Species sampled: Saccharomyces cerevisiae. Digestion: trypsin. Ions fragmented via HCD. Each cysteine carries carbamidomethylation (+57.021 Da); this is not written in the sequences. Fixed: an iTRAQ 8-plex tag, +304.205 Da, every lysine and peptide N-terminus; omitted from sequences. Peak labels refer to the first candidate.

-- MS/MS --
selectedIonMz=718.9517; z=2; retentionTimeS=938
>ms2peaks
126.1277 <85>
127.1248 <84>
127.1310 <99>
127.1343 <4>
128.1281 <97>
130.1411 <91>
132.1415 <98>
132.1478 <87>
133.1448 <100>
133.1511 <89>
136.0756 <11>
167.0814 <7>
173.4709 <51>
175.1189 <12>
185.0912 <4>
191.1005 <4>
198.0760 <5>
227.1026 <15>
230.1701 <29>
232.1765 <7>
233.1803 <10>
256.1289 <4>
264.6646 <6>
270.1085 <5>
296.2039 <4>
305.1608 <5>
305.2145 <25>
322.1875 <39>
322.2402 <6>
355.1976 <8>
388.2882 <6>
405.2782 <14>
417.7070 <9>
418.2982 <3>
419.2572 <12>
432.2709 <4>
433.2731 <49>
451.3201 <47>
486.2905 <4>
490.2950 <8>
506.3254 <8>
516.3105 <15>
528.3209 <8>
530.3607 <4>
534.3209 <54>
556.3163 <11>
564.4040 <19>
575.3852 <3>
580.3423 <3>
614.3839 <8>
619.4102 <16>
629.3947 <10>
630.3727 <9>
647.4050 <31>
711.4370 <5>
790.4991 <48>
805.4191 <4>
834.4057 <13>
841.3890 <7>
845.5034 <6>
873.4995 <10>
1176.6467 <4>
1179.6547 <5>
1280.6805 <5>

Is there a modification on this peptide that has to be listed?
No, there is none to report.

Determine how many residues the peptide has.
7 residues.

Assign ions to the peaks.
451.3201 y1 +K
564.4040 y2 +I
790.4991 y4 +PE
433.2731 b1 +Q
534.3209 b2 +T
647.4050 b3 +L
873.4995 b5 +PE
516.3105 b2-H2O
629.3947 b3-H2O
630.3727 b3-NH3
405.2782 a1
506.3254 a2
619.4102 a3
845.5034 a5
305.2145 intact tag

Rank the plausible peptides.
1) QTLPEIK: confident, 99%